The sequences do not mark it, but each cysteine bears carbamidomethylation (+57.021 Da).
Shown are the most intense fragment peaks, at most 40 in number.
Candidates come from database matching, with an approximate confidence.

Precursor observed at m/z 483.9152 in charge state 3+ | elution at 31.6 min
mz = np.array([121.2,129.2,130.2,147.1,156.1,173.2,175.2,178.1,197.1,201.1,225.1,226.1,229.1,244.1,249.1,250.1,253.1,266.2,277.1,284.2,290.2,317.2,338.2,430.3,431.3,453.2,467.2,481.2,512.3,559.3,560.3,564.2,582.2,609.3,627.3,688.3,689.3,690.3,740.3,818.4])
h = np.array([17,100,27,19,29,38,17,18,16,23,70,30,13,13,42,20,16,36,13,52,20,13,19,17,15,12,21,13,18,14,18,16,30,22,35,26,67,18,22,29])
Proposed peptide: HSLEDKLDLDHK
How sure: 0.99
Also possible: -
Chemical formula: C62H100N18O22
Error: -1.5 ppm
Share of listed intensity explained: 47%
Bonds covered: 9 of 11
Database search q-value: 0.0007
Observed mass: 1448.724 Da
Ions assigned: 129.2 -> y1-H2O; 147.1 -> y1; 197.1 -> a2; 225.1 -> b2; 266.2 -> y2-H2O; 284.2 -> y2; 290.2 -> y7^3; 338.2 -> b3; 467.2 -> b4; 512.3 -> y4; 564.2 -> b5-H2O; 582.2 -> b5; 609.3 -> y5-H2O; 627.3 -> y5; 740.3 -> y6

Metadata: The proteins were cleaved with trypsin. The spectra were recorded with HCD fragmentation. Fragment masses are of low resolution, good to about 0.5 m/z.